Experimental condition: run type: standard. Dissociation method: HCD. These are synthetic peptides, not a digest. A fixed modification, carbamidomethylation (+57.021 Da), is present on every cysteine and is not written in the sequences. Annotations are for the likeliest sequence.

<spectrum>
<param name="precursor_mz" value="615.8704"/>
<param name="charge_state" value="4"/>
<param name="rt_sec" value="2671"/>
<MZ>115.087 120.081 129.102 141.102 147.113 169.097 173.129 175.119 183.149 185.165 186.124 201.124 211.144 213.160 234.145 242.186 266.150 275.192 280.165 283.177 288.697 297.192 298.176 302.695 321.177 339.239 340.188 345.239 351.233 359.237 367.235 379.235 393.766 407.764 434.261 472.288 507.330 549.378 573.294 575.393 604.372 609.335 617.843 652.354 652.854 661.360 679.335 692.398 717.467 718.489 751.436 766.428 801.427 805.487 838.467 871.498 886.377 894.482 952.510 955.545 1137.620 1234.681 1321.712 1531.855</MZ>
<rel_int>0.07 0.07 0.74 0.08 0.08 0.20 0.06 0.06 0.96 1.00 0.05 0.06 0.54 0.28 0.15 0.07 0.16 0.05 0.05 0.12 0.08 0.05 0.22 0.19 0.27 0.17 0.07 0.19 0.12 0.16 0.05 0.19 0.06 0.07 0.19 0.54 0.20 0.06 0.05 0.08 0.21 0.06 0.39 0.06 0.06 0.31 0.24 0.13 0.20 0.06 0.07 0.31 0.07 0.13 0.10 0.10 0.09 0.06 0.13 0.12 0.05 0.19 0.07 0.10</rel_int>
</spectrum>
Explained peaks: 147.113 -> y1, 234.145 -> y2, 321.177 -> y3, 434.261 -> y4, 604.372 -> y6, 751.436 -> y7, 838.467 -> y8, 952.510 -> y9, 1137.620 -> y11, 1234.681 -> y12, 617.843 -> y12++, 1321.712 -> y13, 661.360 -> y13++, 1531.855 -> y15, 766.428 -> y15++, 871.498 -> y17++, 955.545 -> y19++, 213.160 -> b2, 129.102 -> y1-H2O, 609.335 -> y12-NH3++, 652.354 -> y13-H2O++, 185.165 -> a2, 141.102 -> internal-PA-CO, 169.097 -> internal-PA, 173.129 -> internal-LS-CO, 183.149 -> internal-PI-CO, 186.124 -> internal-GK, 201.124 -> internal-LS, 211.144 -> internal-PI, 242.186 -> internal-IK, 266.150 -> internal-PAP, 280.165 -> internal-PLS-H2O, 283.177 -> internal-PGK, 297.192 -> internal-KPA, 298.176 -> internal-PLS, 339.239 -> internal-PIK, 379.235 -> internal-PAPL, 507.330 -> internal-PIKPA, 120.081 -> imm. F, 652.854 -> y13-H2O++ iso1
Top candidate: LVPIKPAPLPLSPGKNSFGILSSK
Estimated confidence: confident
Chemical formula: C116H194N28O30
Error: +0.4 ppm
Explained intensity: 74%
Bond coverage: 15 of 23
Order taken from the database: L1-V2, P3-K5, P6-A7, P8-L9, P10-L11, G14-K15, G19-I20